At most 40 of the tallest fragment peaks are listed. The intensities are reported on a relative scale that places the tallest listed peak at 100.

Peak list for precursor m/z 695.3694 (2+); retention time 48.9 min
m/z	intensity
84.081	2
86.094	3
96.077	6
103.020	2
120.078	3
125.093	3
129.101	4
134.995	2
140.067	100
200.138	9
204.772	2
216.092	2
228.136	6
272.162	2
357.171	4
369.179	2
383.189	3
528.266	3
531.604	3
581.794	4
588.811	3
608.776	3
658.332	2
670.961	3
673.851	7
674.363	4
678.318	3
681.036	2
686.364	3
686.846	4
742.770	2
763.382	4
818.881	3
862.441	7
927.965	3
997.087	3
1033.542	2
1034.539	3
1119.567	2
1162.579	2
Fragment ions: 86.09 = imm L/I, 200.14 = a2, 228.14 = b2, 357.17 = b3, 581.79 = y9²⁺, 686.36 = p-H2O²⁺, 686.85 = p-NH3²⁺, 763.38 = y6, 862.44 = y7, 1033.54 = y8, 1034.54 = y8 M+1, 1162.58 = y9
Putative peptide: NLEK(+43.01)VC(+57.02)TDLVR
P(correct): 0.35
Precursor neutral mass: 1388.724 Da

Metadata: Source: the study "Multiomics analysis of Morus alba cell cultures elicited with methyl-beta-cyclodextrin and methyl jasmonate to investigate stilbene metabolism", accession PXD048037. The sample originates from Morus alba. Sample details: material: suspension culture cells; extract: total protein, phenol extraction, tryptic digest. Proteolytic enzyme: trypsin. The fragmentation method was CID, and the measurements were made on 6550 iFunnel Q-TOF LC/MS.